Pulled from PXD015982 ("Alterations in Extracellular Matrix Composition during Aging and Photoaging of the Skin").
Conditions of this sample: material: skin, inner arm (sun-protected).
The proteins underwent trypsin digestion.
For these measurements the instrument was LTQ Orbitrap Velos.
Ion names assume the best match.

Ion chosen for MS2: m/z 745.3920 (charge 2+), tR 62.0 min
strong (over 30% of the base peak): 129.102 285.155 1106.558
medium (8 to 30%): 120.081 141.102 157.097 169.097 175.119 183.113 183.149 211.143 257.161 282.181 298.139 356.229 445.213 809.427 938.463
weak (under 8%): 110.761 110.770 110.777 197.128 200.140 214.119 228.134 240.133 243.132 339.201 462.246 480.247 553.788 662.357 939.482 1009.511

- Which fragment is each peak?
  175.119 [y1 +R]; 462.246 [y3 +WT]; 662.357 [y5 +SI]; 809.427 [y6 +F]; 938.463 [y7 +E]; 1009.511 [y8 +A]; 1106.558 [y9 +P]; 553.788 [y9++]; 157.097 [b2 +GV]; 228.134 [b3 +A]; 285.155 [b4 +G]; 445.213 [y3-NH3]; 129.102 [a2]; 200.140 [a3]; 257.161 [a4]; 141.102 [PA-CO internal]; 169.097 [PA internal]; 197.128 [VP internal]; 298.139 [PAE internal]; 120.081 [Imm-F]

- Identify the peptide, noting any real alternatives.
  GVAGVPAEFSIWTR (0.99)